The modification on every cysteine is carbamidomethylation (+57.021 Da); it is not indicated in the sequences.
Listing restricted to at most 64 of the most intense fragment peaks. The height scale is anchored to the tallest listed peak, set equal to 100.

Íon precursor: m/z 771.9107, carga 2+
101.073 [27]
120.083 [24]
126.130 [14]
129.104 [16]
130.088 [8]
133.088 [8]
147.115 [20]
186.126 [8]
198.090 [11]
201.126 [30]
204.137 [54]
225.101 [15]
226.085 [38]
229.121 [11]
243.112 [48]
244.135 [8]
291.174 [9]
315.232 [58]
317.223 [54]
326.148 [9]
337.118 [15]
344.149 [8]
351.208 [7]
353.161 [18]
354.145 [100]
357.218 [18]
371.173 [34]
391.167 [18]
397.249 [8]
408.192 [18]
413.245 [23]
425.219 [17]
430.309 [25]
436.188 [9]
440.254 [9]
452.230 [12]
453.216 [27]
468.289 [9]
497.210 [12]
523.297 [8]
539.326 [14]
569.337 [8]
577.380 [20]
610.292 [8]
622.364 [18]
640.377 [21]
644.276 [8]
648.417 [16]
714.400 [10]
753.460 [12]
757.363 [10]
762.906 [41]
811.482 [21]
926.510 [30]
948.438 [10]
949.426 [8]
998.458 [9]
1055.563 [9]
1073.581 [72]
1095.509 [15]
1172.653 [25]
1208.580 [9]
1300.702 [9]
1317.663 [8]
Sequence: QNQVFDYAFILGK - high
Monoisotopic mass: 1541.7878 Da
Explained intensity: 65%
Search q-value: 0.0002
Protein: Class I SAM-dependent rRNA methyltransferase (rlmI, A0A1D2K448)
Position in protein: 66-78
Observed mass: 1541.807 Da
Residues whose order the peaks leave open: Q1-N2
Peak assignments: 101.07 (a1), 120.08 (imm F), 129.10 (y1-18), 130.09 (y1-17), 147.12 (y1), 186.13 (y2-18), 204.14 (y2), 225.10 (b2-18), 226.09 (b2-17), 243.11 (b2), 317.22 (y3), 353.16 (b3-18), 354.15 (b3-17), 371.17 (b3), 430.31 (y4), 452.23 (b4-18), 453.22 (b4-17), 497.21 (internal-FDYA), 577.38 (y5), 648.42 (y6), 762.91 (parent-18^2+), 811.48 (y7), 926.51 (y8), 948.44 (b8-18), 949.43 (b8-17), 1055.56 (y9-18), 1073.58 (y9), 1095.51 (b9-18), 1172.65 (y10), 1208.58 (b10-18), 1300.70 (y11)

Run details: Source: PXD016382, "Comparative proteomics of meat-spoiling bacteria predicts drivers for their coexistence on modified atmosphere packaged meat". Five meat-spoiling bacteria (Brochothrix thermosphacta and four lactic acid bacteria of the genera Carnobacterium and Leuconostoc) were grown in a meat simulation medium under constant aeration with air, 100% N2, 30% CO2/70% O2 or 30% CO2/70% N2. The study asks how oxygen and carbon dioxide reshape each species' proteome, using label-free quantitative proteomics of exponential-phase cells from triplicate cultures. Sample details: material: bacterial cells; medium: meat simulation medium; time: exponential growth phase. Proteolytic enzyme: trypsin. Setup: Q Exactive HF-X, HCD.